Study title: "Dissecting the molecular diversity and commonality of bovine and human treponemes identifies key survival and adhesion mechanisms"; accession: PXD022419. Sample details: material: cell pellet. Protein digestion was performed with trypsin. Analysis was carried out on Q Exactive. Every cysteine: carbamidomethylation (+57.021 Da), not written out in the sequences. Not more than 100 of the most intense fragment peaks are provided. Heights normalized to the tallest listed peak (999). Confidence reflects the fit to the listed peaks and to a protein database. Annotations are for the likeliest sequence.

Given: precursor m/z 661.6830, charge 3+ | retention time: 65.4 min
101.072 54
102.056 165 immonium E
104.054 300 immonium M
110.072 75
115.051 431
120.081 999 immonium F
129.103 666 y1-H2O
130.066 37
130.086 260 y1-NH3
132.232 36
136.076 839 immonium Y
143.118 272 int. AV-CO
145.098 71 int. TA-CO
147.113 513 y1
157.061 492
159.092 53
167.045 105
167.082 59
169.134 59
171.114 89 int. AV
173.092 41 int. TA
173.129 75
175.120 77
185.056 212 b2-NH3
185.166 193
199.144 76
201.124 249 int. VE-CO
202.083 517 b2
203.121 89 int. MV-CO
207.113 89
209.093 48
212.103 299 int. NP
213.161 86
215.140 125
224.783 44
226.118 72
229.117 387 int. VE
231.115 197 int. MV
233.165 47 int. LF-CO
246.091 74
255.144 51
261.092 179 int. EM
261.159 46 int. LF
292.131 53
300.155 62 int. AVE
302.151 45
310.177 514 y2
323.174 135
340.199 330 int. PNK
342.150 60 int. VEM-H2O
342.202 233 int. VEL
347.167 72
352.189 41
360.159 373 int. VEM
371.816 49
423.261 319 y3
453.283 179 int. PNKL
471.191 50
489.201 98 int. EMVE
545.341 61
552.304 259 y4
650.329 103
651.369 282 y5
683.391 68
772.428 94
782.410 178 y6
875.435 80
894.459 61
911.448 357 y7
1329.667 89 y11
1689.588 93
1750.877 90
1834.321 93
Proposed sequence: SNPNKLFTAVEMVELYK
Confidence in the match: 0.99
Modified residues: none; Chemical formula: C90H143N21O27S; Calculated mass: 1982.0183 Da; Precursor error: +4.5 ppm; Share of listed intensity explained: 73%; Protein: Enolase (eno, A0AAE6M6D2); Location: 261-277; Observed mass: 1982.027 Da